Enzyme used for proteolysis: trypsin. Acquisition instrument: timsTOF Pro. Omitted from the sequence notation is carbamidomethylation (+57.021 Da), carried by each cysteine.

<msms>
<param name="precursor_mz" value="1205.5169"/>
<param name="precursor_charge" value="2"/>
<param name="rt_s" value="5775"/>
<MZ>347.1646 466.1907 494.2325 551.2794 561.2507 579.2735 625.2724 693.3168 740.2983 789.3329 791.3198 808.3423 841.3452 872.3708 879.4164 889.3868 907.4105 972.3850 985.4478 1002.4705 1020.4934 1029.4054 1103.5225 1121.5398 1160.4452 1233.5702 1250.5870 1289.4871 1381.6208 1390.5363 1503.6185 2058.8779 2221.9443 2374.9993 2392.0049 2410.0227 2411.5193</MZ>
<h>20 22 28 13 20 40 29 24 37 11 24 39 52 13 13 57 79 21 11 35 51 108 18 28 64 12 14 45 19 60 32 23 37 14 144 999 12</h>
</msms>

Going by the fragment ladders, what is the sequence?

The precursor has m/z 1205.5169 and charge 2+, which gives a neutral mass of 2409.019 Da.

The y ladder begins at 19.018 (water plus a proton) and is read from the C-terminus:
y ion 347.1646: +328.1468 = a stretch of undetermined residues
y ion 494.2325: +147.0679 = F
y ion 625.2724: +131.0399 = M
y ion 740.2983: +115.0259 = D
y ion 841.3452: +101.0469 = T
y ion 972.3850: +131.0398 = M
y ion 1029.4054: +57.0204 = G
y ion 1160.4452: +131.0398 = M
y ion 1289.4871: +129.0419 = E
y ion 1390.5363: +101.0492 = T
y ion 1503.6185: +113.0822 = L/I
y ion 2058.8779: +555.2594 = a stretch of undetermined residues
y ion 2221.9443: +163.0664 = Y
From the last y ion up to MH+: 188.08 = tentatively S + T, order unknown

Stepping through the b ions from the N-terminus, beginning from a proton (1.007):
b ion 466.1907: +465.1834 = a stretch of undetermined residues
b ion 579.2735: +113.0828 = L/I
b ion 693.3168: +114.0433 = N
b ion 808.3423: +115.0255 = D
b ion 907.4105: +99.0682 = V
b ion 1020.4934: +113.0829 = L/I
b ion 1121.5398: +101.0464 = T
b ion 1250.5870: +129.0472 = E
b ion 1381.6208: +131.0338 = M

The complement of y 2058.8779 lies 114.03 from b 466.1907: N

Putting the steps together: <188.08>YNLNDVLTEMGMTDMF<328.1468>. This is not a full sequence. Each L may be isoleucine.

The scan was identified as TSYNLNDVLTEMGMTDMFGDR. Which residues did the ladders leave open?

188.08: TS, 188.080 by calculation
328.1468: GDR, 328.150 by calculation
The peptide's calculated mass is 2409.029 Da.

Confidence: firm
Peak identities: 347.1646 (y3), 466.1907 (b4), 494.2325 (y4), 551.2794 (a5), 579.2735 (b5), 625.2724 (y5), 693.3168 (b6), 740.2983 (y6), 791.3198 (b7-NH3), 808.3423 (b7), 841.3452 (y7), 879.4164 (a8), 907.4105 (b8), 972.3850 (y8), 1020.4934 (b9), 1029.4054 (y9), 1103.5225 (b10-H2O), 1121.5398 (b10), 1160.4452 (y10), 1250.5870 (b11), 1289.4871 (y11), 1381.6208 (b12), 1390.5363 (y12), 1503.6185 (y13), 2058.8779 (y18), 2221.9443 (y19), 2410.0227 (parent)